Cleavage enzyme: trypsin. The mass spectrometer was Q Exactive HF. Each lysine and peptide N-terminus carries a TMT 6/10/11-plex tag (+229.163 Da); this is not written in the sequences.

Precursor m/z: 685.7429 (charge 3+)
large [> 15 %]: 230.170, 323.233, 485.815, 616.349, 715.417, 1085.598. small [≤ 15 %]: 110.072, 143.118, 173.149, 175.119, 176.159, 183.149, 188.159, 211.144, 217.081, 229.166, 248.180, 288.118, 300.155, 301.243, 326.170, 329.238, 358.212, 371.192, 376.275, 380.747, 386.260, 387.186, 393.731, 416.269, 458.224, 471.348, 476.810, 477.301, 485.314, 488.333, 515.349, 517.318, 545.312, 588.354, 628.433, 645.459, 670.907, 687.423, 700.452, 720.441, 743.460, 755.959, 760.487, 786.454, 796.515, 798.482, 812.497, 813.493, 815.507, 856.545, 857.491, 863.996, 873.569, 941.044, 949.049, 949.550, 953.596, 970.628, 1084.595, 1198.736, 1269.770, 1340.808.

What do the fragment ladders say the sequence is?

The precursor has m/z 685.7429 and charge 3+, which gives a neutral mass of 2054.207 Da.

In the y series, reading runs from the C-terminus and begins at water plus a proton (19.018):
y1 175.119: +156.101 = R
y3 645.459: +470.340 = a gap that may be K(+229.16) + L/I (this step gives no order)
y4 760.487: +115.028 = D
y5 873.569: +113.082 = L/I
y6 970.628: +97.059 = P
y8 1198.736: +228.108 = a gap that may be D + L/I, or E + V, or M + P (this step gives no order)
y9 1269.770: +71.034 = A
y10 1340.808: +71.038 = A
Subtracting the last y ion from MH+: 714.41 = an unassigned stretch

b ions: N-terminus first, starting mass one proton (1.007):
b1 329.238: +328.231 = V with the terminal +229.16
b2 416.269: +87.031 = S
b3 545.312: +129.043 = E
b4 616.349: +71.037 = A
b5 715.417: +99.068 = V
b6 786.454: +71.037 = A
b7 857.491: +71.037 = A
b9 1085.598: +228.107 = a gap that may be D + L/I, or E + V, or M + P (this step gives no order)

So far the sequence reads VSEAVAA[gap 228.107]PLD[gap 470.340]R, with masses in place of the unread parts. L stands for leucine or isoleucine, which have the same mass.

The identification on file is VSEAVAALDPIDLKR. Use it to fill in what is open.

LD accounts for the 228.107 gap (calc. 228.111).
LK[+229.1629] accounts for the 470.340 gap (calc. 470.342).
The peptide's calculated mass is 2054.214 Da.

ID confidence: confident
Interpreted peaks: y1 at 175.119, y3 at 645.459, y3 2+ at 323.233, y4 at 760.487, y4 2+ at 380.747, y5 at 873.569, y6 at 970.628, y6 2+ at 485.815, y8 at 1198.736, y9 at 1269.770, y10 at 1340.808, y10 2+ at 670.907, y11 2+ at 720.441, y12 2+ at 755.959, y14 2+ at 863.996, b1 at 329.238, b2 at 416.269, b3 at 545.312, b4 at 616.349, b5 at 715.417, b6 at 786.454, b7 at 857.491, b9 at 1085.598, y2-NH3 at 515.349, y3-NH3 at 628.433, y4-NH3 at 743.460, y5-NH3 at 856.545, y6-NH3 at 953.596, y6-H2O 2+ at 476.810, y6-NH3 2+ at 477.301, a1 at 301.243, a3 at 517.318, a4 at 588.354, a5 at 687.423, int PI-CO at 183.149, int PI at 211.144, int SE at 217.081, int SEA at 288.118, int EAV at 300.155, int LDP at 326.170, int EAVA at 371.192, int SEAV at 387.186, int LK at 471.348, int PIDLK at 796.515, cleaved tag at 230.170